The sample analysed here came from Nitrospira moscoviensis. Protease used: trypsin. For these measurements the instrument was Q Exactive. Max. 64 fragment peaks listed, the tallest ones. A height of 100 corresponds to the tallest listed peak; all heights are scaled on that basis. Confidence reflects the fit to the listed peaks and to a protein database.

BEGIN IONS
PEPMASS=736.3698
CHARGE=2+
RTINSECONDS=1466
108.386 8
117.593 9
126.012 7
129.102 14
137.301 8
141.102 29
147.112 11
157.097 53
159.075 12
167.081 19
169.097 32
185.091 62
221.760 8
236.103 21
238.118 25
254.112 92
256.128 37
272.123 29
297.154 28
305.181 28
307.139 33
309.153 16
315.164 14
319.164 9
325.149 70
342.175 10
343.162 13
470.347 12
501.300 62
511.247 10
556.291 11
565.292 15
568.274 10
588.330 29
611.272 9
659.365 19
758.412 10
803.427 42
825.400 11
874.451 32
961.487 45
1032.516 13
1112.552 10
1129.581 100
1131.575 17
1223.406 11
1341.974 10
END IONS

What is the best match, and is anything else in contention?
SPSAPASAGSASPVSAK
Match confidence: 99%

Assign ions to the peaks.
- y_1-H2O, 129.102
- internal-AP-CO, 141.102
- y_1, 147.112
- a_2, 157.097
- internal-SA, 159.075
- b_2-H2O, 167.081
- internal-AP, 169.097
- b_2, 185.091
- internal-PSA-H2O, 238.118
- b_3-H2O, 254.112
- internal-PSA, 256.128
- b_3, 272.123
- y_3, 305.181
- a_4, 315.164
- b_4-H2O, 325.149
- b_4, 343.162
- y_5, 501.300
- b_6, 511.247
- y_13-H2O(2+), 556.291
- y_13(2+), 565.292
- y_6, 588.330
- y_7, 659.365
- y_9, 803.427
- y_10, 874.451
- y_11, 961.487
- y_12, 1032.516
- y_13-NH3, 1112.552
- y_13, 1129.581

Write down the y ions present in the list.
y1, y3, y5, y6, y7, y9, y10, y11, y12 and y13.